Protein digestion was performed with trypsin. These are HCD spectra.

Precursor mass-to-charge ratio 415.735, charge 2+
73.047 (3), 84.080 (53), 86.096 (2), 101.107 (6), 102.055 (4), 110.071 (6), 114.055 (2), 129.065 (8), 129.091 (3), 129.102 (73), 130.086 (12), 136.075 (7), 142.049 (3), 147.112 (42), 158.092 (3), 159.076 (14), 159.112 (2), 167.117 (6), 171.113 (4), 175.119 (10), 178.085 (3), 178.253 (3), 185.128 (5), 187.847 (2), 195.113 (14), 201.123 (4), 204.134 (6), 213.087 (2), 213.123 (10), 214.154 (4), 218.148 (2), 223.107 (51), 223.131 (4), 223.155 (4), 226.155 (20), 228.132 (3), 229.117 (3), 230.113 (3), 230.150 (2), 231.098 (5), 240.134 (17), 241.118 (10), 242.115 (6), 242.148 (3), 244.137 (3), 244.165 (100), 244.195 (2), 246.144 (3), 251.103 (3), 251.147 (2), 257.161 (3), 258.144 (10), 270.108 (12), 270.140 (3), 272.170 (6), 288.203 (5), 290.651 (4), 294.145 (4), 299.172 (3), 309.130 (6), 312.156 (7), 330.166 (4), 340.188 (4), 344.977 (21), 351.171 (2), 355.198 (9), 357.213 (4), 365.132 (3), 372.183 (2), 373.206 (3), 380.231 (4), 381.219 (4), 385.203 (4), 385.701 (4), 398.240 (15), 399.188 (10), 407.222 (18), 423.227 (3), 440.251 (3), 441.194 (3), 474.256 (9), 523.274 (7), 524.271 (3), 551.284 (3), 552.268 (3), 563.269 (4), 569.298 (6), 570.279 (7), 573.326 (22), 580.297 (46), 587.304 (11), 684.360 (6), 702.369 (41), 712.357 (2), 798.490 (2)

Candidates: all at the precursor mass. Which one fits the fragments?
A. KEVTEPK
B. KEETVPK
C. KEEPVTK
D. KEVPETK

A; KEVTEPK. Compare the matched b and y ions: 10 for A, 7 for B, 5 for C and 7 for D.

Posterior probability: 99%
Matched peaks:
  84.08 imm. K-NH3
  101.11 a1
  102.06 imm. E
  129.10 y1-H2O
  130.09 y1-NH3
  147.11 y1
  226.16 y2-H2O
  229.12 y4-NH3++
  230.15 a2
  240.13 b2-H2O
  241.12 b2-NH3
  244.17 y2
  258.14 b2
  312.16 EVT-H2O internal
  330.17 EVT internal
  340.19 b3-NH3
  355.20 y3-H2O
  357.21 b3
  373.21 y3
  407.22 precursor-NH3++
  440.25 b4-H2O
  474.26 y4
  569.30 b5-H2O
  570.28 b5-NH3
  573.33 y5
  587.30 b5
  684.36 b6
  702.37 y6